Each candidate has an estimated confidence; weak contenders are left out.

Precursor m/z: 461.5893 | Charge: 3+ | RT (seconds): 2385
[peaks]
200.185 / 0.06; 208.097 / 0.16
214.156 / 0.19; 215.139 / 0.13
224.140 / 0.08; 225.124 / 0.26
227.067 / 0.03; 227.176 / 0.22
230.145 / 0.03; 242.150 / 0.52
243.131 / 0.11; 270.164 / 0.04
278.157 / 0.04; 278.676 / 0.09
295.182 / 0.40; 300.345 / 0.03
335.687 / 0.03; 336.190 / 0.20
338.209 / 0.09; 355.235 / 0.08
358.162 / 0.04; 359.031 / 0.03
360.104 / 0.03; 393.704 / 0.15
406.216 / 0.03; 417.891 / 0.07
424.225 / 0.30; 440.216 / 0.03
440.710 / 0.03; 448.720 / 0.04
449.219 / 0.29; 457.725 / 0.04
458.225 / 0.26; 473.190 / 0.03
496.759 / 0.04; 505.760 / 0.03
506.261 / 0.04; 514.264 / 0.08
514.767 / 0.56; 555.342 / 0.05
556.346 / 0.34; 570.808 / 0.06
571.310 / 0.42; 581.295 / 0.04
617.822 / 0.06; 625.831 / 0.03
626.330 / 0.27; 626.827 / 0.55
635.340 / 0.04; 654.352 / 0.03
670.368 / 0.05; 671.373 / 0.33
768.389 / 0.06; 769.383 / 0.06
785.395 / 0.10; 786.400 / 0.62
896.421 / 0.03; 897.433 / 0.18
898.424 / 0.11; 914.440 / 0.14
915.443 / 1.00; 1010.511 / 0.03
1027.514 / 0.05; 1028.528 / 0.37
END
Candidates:
1. LQLLEDDK[Label:2H(4)]ENR[Label:13C(6)]: 0.99
Mods: a SILAC label on K8 and a heavy SILAC label on R11 | Mass error: +1.0 ppm | Matched intensity: 84% | Backbone bonds with an ion: 9 of 10 | Protein: Poly [ADP-ribose] polymerase 1 (PARP1, P09874) | Observed mass: 1381.746 Da
Fragment annotation: 214.16 [a_2], 224.14 [b_2-18], 225.12 [b_2-17], 227.18 [int(LL)], 242.15 [b_2], 270.16 [y_4-17^2], 278.16 [y_2-17], 278.68 [y_4^2], 295.18 [y_2], 336.19 [y_5^2], 338.21 [b_3-17], 355.24 [b_3], 358.16 [int(LED)], 360.10 [int(EDD)], 393.70 [y_6^2], 406.22 [y_3-18], 424.23 [y_3], 449.22 [y_7-18^2], 458.23 [y_7^2], 473.19 [int(LEDD)], 505.76 [y_8-18^2], 506.26 [y_8-18^2 iso1], 514.77 [y_8^2], 556.35 [y_4], 571.31 [y_9^2], 626.33 [y_10-18^2], 626.83 [y_10-17^2], 635.34 [y_10^2], 654.35 [y_5-17], 671.37 [y_5], 768.39 [y_6-18], 786.40 [y_6], 897.43 [y_7-18], 898.42 [y_7-17], 915.44 [y_7], 1010.51 [y_8-18], 1028.53 [y_8]

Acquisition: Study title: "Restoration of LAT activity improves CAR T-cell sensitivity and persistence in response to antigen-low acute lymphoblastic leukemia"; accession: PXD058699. Species of origin: Homo sapiens. SDS/TCEP lysis, SP3 digestion with Lys-C/trypsin, TiO2 then Fe-NTA phosphopeptide enrichment, high-pH C18 fractionation into 12 concatenated fractions; SILAC (light/medium/heavy) analysed on Q Exactive HF-X. Experimental condition: strain: Jurkat (CD22BBz CAR clone) co-incubated with NALM6; material: cells; time: 15 min co-incubation; extract: phosphopeptides (TiO2 and Fe-NTA enrichment); fraction: high pH fraction 6. The proteins underwent trypsin digestion. Spectra were acquired by HCD fragmentation; the instrument was Q Exactive HF-X.